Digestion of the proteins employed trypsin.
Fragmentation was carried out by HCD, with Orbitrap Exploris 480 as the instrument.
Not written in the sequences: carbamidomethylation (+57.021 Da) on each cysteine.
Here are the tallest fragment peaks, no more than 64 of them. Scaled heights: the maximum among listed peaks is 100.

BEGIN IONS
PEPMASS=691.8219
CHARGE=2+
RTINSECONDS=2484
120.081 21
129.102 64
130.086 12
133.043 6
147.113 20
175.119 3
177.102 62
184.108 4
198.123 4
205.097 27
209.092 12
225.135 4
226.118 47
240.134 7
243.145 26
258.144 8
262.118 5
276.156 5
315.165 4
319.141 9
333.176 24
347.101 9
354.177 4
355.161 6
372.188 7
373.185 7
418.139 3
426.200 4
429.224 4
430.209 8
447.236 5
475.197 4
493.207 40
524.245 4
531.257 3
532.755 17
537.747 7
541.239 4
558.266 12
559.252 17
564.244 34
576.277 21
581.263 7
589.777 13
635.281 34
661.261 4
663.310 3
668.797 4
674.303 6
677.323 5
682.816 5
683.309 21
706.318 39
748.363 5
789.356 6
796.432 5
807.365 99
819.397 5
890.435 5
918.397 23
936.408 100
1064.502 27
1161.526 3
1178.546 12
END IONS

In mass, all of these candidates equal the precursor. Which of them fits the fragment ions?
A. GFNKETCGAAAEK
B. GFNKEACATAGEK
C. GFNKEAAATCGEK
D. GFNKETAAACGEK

The answer is GFNKETAAACGEK, option D. Matched fragment ions of the b and y series: 15 for A, 14 for B, 16 for C and 22 for D.

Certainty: 99%
Ion assignments: 120.081 Imm-F, 129.102 y_1-H2O, 130.086 y_1-NH3, 133.043 Imm-C(cam), 147.113 y_1, 177.102 a_2, 205.097 b_2, 243.145 internal NK, 258.144 y_2-H2O, 262.118 internal FN, 276.156 y_2, 315.165 y_3-H2O, 319.141 b_3, 333.176 y_3, 347.101 internal CGE, 354.177 internal NKE-H2O, 372.188 internal NKE, 418.139 internal ACGE, 429.224 b_4-H2O, 430.209 b_4-NH3, 447.236 b_4, 475.197 y_4-H2O, 493.207 y_4, 524.245 y_10-NH3²⁺, 532.755 y_10²⁺, 558.266 b_5-H2O, 559.252 b_5-NH3, 564.244 y_5, 576.277 b_5, 581.263 y_11-NH3²⁺, 589.777 y_11²⁺, 635.281 y_6, 663.310 y_12²⁺, 677.323 b_6, 682.816 precursor-H2O²⁺, 683.309 precursor-NH3²⁺, 706.318 y_7, 748.363 b_7, 789.356 y_8-H2O, 807.365 y_8, 819.397 b_8, 890.435 b_9, 918.397 y_9-H2O, 936.408 y_9, 1064.502 y_10, 1161.526 y_11-NH3, 1178.546 y_11